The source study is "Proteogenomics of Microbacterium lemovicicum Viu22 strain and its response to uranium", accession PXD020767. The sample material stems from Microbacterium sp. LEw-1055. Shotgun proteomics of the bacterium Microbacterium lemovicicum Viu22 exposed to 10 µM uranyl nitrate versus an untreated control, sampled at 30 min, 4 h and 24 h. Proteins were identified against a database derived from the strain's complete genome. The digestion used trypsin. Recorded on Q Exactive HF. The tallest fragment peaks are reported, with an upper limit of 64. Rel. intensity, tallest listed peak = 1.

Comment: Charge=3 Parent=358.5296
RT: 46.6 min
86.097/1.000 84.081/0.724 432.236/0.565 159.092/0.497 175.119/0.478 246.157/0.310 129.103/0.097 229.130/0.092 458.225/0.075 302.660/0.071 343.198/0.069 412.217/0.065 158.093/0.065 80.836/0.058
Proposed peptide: KVDDALWAR (very high)
Elemental formula: C48H76N14O14 | Calculated monoisotopic mass: 1072.5665 Da | Precursor error: +0.4 ppm | Intensity explained: 93% | Backbone bonds with an ion: 5 of 8 | Neutral mass: 1072.567 Da | Order taken from the database: K1-D3, A5-L6
Marked peaks: immonium L/I = 86.097, immonium K-NH3 = 84.081, y3 = 432.236, immonium W = 159.092, y1 = 175.119, y2 = 246.157, y2-NH3 = 229.130, b4 = 458.225, b3 = 343.198, y1-NH3 = 158.093